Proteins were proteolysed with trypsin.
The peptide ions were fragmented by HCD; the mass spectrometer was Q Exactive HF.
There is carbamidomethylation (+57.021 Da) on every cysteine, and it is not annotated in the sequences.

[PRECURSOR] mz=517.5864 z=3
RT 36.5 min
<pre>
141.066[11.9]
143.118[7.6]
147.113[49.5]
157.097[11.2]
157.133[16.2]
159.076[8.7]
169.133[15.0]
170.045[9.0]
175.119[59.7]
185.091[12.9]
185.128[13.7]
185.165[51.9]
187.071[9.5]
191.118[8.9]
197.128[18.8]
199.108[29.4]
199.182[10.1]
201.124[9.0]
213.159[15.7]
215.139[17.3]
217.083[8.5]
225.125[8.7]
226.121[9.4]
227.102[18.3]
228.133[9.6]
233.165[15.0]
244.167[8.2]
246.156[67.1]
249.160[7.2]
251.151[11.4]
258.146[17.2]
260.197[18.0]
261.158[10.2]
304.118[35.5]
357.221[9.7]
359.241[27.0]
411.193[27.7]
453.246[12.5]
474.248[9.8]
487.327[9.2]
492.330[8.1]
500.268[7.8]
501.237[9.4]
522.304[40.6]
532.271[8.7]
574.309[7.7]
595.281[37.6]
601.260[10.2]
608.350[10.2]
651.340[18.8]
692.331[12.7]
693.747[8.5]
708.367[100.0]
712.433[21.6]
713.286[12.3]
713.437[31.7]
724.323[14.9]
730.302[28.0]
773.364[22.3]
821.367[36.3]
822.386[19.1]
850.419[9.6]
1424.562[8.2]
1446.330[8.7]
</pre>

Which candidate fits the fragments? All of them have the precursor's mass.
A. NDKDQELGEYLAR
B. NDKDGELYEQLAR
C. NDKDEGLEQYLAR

A, namely NDKDQELGEYLAR. Ion matches (b and y): 8 for A, 3 for B and 4 for C.

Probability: 0.99
Assigned peaks:
175.119  y1 +R
246.156  y2 +A
359.241  y3 +L
522.304  y4 +Y
651.340  y5 +E
708.367  y6 +G
601.260  b5
730.302  b6 +E